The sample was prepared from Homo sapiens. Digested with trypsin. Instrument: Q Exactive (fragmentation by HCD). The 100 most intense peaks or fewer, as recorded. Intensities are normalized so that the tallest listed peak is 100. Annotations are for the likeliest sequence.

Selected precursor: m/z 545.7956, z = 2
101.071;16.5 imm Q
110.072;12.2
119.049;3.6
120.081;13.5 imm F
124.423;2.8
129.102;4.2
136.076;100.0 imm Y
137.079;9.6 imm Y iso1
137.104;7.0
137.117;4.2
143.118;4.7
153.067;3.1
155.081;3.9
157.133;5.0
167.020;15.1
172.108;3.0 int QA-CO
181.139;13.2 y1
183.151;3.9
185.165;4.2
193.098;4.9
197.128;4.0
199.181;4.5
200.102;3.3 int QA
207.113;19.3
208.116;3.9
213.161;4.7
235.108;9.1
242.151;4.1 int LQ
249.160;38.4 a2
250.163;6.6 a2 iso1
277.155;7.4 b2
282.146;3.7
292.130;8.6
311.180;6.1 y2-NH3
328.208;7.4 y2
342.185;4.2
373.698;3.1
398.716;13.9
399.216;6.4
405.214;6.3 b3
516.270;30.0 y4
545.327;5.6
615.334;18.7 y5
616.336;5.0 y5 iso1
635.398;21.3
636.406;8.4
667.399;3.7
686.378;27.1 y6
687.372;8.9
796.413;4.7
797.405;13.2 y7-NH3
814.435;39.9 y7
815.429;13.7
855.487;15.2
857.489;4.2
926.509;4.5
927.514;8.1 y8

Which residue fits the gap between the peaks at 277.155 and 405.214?
Here the gap is 128.059, a match for glutamine (Q) with its residue mass of 128.059.

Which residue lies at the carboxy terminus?
Arginine, R.

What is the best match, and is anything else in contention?
1) YLQAVGMFR(+6) (confidence 99%)

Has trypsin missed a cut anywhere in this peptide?
Count: 0.

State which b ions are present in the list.
b2 and b3.

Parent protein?
Cytoplasmic aconitate hydratase (ACO1, P21399), residues 336 to 344.

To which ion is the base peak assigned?
The signal at m/z 136.076 corresponds to imm Y, namely the immonium ion of tyrosine.